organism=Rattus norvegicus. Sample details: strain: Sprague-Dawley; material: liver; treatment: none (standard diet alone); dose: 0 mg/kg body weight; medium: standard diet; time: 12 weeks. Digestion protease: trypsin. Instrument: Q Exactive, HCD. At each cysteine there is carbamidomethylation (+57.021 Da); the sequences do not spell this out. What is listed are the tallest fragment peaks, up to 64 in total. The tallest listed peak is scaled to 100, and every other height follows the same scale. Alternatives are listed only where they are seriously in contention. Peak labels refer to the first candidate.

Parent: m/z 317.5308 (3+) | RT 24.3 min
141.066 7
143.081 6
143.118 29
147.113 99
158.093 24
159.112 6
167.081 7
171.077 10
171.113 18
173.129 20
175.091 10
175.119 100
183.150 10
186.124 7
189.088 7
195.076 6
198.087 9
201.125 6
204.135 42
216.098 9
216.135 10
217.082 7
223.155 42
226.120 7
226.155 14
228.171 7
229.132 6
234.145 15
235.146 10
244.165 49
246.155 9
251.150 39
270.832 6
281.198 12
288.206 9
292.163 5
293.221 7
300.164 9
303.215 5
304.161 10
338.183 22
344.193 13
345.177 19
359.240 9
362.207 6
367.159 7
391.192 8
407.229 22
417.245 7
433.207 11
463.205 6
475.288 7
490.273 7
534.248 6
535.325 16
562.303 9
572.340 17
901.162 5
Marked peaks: 147.113 = y1+, 234.145 = y2+, 362.207 = y3+, 475.288 = y4+, 572.340 = y5+, 251.150 = b2+, 216.135 = y2-H2O+, 344.193 = y3-H2O+, 345.177 = y3-NH3+, 223.155 = a2+
First choice: HLKPLQSK, probability 0.99
Modifications: none | Molecular formula: C43H75N13O11 | Calculated mass: 949.5709 Da | Precursor mass error: -0.3 ppm | Matched intensity: 30% | Backbone bonds with an ion: 6 of 7 | Taxon: Rattus norvegicus | Order taken from the database: H1-L2